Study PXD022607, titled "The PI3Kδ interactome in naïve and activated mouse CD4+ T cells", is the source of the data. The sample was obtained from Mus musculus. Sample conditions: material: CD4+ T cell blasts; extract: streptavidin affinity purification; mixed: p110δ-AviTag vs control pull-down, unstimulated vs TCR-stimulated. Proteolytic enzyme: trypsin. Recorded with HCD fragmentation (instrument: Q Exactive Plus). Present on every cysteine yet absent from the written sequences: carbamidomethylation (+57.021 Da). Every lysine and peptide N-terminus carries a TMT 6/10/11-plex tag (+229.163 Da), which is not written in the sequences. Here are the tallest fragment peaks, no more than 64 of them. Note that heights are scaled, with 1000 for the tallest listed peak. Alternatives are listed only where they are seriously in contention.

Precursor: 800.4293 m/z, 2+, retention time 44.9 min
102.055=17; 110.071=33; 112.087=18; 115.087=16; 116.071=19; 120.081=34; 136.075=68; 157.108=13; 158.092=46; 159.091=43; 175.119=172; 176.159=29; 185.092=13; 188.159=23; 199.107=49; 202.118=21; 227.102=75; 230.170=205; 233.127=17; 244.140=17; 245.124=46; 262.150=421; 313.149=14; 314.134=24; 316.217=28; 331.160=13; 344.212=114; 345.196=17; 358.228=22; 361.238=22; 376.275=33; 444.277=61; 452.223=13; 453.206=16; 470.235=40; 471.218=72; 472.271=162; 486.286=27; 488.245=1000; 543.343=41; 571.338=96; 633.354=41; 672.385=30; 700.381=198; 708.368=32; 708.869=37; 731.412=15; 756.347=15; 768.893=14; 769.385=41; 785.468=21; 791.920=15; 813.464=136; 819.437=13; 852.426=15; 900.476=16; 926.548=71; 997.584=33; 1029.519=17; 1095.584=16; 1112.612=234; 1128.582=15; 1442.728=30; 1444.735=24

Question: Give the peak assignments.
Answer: 102.055 (immonium E), 112.087 (immonium R-NH3), 157.108 (y1-H2O), 158.092 (y1-NH3), 175.119 (y1), 199.107 (int(PE-CO)), 227.102 (int(PE)), 230.170 (cleaved tag), 244.140 (y2-H2O), 245.124 (y2-NH3), 262.150 (y2), 314.134 (int(PES)), 316.217 (a1), 344.212 (b1), 444.277 (a2), 470.235 (y4-H2O), 471.218 (y4-NH3), 472.271 (b2), 488.245 (y4), 543.343 (a3), 571.338 (b3), 672.385 (a4), 700.381 (b4), 769.385 (y7-H2O), 785.468 (a5), 791.920 (p-NH3++), 813.464 (b5), 900.476 (y8), 926.548 (b6), 997.584 (b7), 1029.519 (y9), 1095.584 (b8-NH3), 1112.612 (b8), 1128.582 (y10)

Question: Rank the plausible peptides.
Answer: NQVELIADPESR (99%)

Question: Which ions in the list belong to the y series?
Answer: y1, y2, y4, y8, y9 and y10.